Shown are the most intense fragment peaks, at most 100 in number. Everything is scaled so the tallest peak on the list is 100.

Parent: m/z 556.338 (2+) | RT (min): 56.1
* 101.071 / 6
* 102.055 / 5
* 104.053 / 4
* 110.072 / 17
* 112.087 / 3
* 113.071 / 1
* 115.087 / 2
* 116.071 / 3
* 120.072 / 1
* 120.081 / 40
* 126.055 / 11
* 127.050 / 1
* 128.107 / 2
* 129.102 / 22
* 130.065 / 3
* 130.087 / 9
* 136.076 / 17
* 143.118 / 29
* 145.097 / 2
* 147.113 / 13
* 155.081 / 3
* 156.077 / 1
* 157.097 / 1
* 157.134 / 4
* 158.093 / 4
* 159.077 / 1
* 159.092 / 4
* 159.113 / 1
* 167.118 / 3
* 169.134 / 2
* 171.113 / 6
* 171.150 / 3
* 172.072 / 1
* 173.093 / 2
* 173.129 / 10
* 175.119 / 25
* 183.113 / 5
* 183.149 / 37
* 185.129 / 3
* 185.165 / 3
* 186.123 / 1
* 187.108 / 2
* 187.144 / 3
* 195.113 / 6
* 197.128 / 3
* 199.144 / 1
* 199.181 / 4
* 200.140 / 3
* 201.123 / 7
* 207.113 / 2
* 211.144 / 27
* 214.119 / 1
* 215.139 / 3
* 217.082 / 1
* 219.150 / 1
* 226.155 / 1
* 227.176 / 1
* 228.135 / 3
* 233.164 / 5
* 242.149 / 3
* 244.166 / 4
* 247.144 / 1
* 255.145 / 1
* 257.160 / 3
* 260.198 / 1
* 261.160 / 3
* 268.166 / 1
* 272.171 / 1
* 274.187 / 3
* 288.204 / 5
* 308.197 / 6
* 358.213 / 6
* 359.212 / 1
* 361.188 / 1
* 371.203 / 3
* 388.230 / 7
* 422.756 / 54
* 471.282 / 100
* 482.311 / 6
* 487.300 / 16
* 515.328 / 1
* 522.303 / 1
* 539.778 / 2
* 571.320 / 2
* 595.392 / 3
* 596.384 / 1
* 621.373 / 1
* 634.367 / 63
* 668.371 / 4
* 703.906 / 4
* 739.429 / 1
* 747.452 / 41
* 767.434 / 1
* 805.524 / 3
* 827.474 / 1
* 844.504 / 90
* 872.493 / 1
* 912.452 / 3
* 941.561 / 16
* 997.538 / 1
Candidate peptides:
* GIPPLFVNVR [0.99]
Formula: C53H86N14O12 | Intensity explained: 71% | Backbone bonds with an ion: 8 of 9 | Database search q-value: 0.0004 | From protein: N(Alpha)-acetyltransferase 15/16, isoform A (Naa15-16, Q9VWI2) | Location: 321-330 | Organism: Drosophila melanogaster | Observed mass: 1110.661 Da | Stretches of unproven order: G1-I2
Ions assigned: 471.282 y8++, 844.504 y7, 634.367 y5, 422.756 y7++, 747.452 y6, 120.081 immonium F, 183.149 int. IP-CO, 143.118 a2, 211.144 int. IP, 175.119 y1, 941.561 y8, 487.300 y4, 388.230 y3, 171.113 b2, 195.113 int. PP, 358.213 int. PLF, 308.197 int. IPP, 233.164 int. LF-CO, 158.093 y1-NH3, 261.160 int. LF, 274.187 y2, 167.118 int. PP-CO, 112.087 immonium R-NH3, 371.203 y3-NH3, 257.160 y2-NH3, 571.320 int. PLFVN, 361.188 int. FVN, 827.474 y7-NH3, 214.119 int. VN, 186.123 int. VN-CO, 247.144 int. FV, 219.150 int. FV-CO, 268.166 b3

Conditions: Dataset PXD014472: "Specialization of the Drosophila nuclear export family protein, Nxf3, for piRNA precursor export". The sample under study is from Drosophila melanogaster. The study asks how piRNA precursors from dual-strand clusters in Drosophila ovaries are exported from the nucleus, and identifies Bootlegger and Nxf3 as required factors. Nxf3 was immunoprecipitated from wild-type ovaries and its co-purifying proteins were identified by mass spectrometry. Sample conditions: strain: w1118; material: ovary; genotype: wild type (control); time: 3-5 days old; treatment: Nxf3 immunoprecipitation; extract: anti-Nxf3 immunoprecipitate, on-bead trypsin digest. The peptides come from proteins digested with trypsin. Instrument: Q Exactive HF; fragmentation: HCD.